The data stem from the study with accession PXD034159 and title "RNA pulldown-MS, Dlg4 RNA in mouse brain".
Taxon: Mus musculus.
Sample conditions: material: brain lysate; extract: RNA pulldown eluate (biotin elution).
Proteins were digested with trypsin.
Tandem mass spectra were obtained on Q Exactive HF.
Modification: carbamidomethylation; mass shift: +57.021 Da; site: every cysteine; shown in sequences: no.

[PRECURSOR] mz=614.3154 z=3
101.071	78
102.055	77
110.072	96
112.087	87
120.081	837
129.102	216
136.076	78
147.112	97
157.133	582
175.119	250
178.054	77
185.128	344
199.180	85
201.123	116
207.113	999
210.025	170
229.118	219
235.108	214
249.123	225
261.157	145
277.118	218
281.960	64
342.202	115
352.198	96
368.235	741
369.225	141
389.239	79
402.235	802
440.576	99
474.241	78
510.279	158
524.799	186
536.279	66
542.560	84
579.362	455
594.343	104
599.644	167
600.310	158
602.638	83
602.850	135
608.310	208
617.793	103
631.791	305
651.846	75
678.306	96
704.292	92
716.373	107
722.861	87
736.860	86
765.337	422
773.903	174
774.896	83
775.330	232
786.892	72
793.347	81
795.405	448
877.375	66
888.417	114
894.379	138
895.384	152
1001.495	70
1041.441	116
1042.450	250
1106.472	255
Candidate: SFGTEDRPTDRPIPPR 0.90
Modifications: none | Chemical formula: C79H125N25O26 | Theoretical neutral mass: 1839.9228 Da | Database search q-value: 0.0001 | Order not shown by the fragments: S1-F2, G3-D6, P8-D10, P12-I13
Matched peaks: 102.055 (imm(E)) | 112.087 (imm(R-NH3)) | 120.081 (imm(F)) | 175.119 (y1+) | 207.113 (a2+) | 235.108 (b2+) | 352.198 (y3-NH3+) | 368.235 (y6++) | 369.225 (y3+) | 524.799 (y9++) | 536.279 (y14+++) | 579.362 (y5+) | 602.850 (y10++) | 608.310 (precursor-H2O+++) | 631.791 (b11++) | 651.846 (y11-NH3++) | 716.373 (y12-NH3++) | 736.860 (b13++) | 775.330 (b7-H2O+) | 793.347 (b7+) | 795.405 (y14-NH3++) | 1106.472 (b10+)